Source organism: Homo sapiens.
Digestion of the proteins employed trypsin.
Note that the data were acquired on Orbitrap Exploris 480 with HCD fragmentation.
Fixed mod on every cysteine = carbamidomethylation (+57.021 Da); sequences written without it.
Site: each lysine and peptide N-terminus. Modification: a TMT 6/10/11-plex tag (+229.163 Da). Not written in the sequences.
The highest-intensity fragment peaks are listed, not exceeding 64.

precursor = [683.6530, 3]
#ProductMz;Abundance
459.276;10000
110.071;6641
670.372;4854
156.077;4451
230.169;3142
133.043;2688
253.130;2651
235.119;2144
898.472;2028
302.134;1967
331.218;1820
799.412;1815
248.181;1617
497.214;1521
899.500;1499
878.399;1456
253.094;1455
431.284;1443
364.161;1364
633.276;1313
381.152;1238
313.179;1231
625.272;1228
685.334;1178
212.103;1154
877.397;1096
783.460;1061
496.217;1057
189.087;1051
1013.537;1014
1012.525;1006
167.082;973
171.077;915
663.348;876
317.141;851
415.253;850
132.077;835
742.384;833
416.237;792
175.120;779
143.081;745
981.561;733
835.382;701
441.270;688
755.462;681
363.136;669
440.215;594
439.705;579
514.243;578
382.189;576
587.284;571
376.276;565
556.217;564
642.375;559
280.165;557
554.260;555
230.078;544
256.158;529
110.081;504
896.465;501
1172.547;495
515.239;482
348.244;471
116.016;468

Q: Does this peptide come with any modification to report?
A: Negative.

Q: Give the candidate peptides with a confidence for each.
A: TQPNLDNCPFHDQPH (99%)

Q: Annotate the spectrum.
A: y1 +H = 156.077, y2 +P = 253.130, y4 +DQ = 496.217, y5 +H = 633.276, y5(2+) = 317.141, y7 +PF = 877.397, b1 +T = 331.218, b2 +Q = 459.276, b4 +PN = 670.372, b5 +L = 783.460, b7 +DN = 1012.525, b8 +C = 1172.547, y2-H2O = 235.119, y3-NH3 = 364.161, b2-H2O = 441.270, a2 = 431.284, a4 = 642.375, a5 = 755.462, int PN = 212.103, int DN = 230.078, int HD = 253.094, int HDQ = 381.152, int PFH = 382.189, int PNLD = 440.215, int PFHD = 497.214, int PNLDN = 554.260, int PFHDQ = 625.272, Imm-H = 110.071, Imm-C(cam) = 133.043, intact tag = 230.169, b7 isotope = 1013.537

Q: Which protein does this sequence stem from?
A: Cystatin-C (CST3, P01034), residues 102 to 116.

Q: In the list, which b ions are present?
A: b1, b2, b4, b5, b7 and b8.

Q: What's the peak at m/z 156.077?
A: Peak m/z 156.077 -> y1: the last residue (H), charge 1+.